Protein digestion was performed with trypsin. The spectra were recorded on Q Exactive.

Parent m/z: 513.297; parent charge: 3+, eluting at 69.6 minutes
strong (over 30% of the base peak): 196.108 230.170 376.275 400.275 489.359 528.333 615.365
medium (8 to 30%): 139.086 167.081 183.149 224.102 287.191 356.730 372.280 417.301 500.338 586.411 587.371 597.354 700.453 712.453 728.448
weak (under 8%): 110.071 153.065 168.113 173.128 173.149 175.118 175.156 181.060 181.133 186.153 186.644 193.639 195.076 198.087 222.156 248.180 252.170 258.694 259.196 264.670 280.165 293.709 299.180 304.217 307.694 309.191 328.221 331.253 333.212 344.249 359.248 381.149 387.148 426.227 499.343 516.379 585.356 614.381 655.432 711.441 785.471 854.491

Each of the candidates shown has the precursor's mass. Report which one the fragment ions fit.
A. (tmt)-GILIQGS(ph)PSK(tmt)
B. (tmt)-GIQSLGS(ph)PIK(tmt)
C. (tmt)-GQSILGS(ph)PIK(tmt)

(tmt)-GIQSLGS(ph)PIK(tmt), labeled B.

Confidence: 0.99
Labelled peaks: 230.17: cleaved tag, 259.20: a1, 287.19: b1, 293.71: y3(2+), 328.22: y4-H3PO4(2+), 356.73: y5-H3PO4(2+), 359.25: y1-NH3, 372.28: a2, 376.28: y1, 400.28: b2, 489.36: y2, 500.34: a3, 528.33: b3, 586.41: y3, 587.37: a4, 597.35: b4-H2O, 615.37: b4, 655.43: y4-H3PO4, 700.45: a5, 712.45: y5-H3PO4, 728.45: b5, 785.47: b6, 854.49: b7-H3PO4